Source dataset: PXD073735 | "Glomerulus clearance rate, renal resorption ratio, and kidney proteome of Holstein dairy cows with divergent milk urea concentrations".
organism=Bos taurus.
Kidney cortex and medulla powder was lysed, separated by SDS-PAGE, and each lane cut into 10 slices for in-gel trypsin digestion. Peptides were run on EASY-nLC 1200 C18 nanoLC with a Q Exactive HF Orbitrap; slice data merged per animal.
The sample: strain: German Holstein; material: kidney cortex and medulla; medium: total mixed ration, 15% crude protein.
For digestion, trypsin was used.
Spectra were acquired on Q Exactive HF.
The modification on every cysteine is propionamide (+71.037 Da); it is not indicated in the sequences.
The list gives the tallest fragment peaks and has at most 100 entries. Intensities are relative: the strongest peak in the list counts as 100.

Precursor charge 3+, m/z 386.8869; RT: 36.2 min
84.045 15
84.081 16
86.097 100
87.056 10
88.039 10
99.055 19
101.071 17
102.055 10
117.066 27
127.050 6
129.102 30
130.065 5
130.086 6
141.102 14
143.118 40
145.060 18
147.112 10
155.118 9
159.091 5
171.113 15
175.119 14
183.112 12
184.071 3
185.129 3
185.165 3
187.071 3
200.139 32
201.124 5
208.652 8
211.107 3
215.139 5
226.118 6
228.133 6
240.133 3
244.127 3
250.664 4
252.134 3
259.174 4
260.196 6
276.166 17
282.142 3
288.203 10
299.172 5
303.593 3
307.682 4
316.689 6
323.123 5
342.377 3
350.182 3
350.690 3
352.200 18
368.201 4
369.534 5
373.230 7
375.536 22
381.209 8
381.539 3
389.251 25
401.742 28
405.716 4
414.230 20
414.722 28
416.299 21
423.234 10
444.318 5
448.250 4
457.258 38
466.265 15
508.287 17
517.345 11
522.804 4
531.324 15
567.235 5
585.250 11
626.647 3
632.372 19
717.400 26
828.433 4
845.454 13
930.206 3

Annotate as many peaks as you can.
175.119 y1+ +R | 276.166 y2+ +T | 389.251 y3+ +L | 517.345 y4+ +K | 259.174 y4++ | 632.372 y5+ +D | 316.689 y5++ | 373.230 y6++ +I | 401.742 y7++ +G | 466.265 y8++ +E | 522.804 y9++ +I | 228.133 b2+ +NI | 250.664 y4-NH3++ | 307.682 y5-H2O++ | 457.258 y8-H2O++ | 211.107 b2-NH3+ | 87.056 a1+ | 200.139 a2+ | 381.209 prec-NH3+++ | 84.045 immonium E-H2O | 84.081 immonium K-NH3 | 86.097 immonium L/I | 88.039 immonium D | 102.055 immonium E

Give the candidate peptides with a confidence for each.
1. NIEGIDKLTR (99%)

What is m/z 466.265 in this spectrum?
m/z 466.265 is assigned as y8++, that is, the last 8 residues (EGIDKLTR), charge 2+.